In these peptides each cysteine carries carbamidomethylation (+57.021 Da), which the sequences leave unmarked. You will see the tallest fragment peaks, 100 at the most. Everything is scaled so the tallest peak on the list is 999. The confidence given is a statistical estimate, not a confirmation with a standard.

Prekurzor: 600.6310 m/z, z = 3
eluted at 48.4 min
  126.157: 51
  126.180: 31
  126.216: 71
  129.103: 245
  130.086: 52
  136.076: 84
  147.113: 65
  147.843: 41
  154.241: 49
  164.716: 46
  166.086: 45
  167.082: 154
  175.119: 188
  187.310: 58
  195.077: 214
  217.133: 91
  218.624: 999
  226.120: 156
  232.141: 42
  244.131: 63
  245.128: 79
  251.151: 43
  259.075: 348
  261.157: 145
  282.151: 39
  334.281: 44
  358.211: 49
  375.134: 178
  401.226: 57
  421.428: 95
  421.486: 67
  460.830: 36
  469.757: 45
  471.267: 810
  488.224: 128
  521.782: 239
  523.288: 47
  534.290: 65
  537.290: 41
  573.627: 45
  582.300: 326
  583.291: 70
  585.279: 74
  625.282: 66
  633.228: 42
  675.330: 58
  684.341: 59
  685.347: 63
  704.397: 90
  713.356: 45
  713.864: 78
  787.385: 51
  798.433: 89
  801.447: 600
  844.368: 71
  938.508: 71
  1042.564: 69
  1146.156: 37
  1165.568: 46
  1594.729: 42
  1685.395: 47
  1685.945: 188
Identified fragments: 147.113 -> y1, 261.157 -> y2, 534.290 -> y5, 704.397 -> y7, 801.447 -> y8, 401.226 -> y8^2, 938.508 -> y9, 469.757 -> y9^2, 713.356 -> y13^2, 129.103 -> y1-H2O, 130.086 -> y1-NH3, 244.131 -> y2-NH3, 259.075 -> b2-NH3, 844.368 -> b7-H2O, 625.282 -> b11-NH3^2, 375.134 -> int. VCD, 713.864 -> y13^2 M+1
Likeliest peptide: QM(+15.99)VCDVLHPGLSSVNK
Probability correct: 0.90
Runners-up: -
Calculated mass: 1798.8706 Da
Share of listed intensity explained: 30%
Bond coverage: 7 of 15
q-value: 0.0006
Species: Drosophila melanogaster
Order not shown by the fragments: Q1-V3, C4-L7, G10-L11, S12-V14

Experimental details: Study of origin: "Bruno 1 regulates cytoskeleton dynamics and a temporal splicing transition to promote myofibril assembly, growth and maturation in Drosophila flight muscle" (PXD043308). Species: Drosophila melanogaster. Conditions of this sample: material: flight muscle. The protease here was trypsin. Instrument = Q Exactive HF; fragmentation = HCD.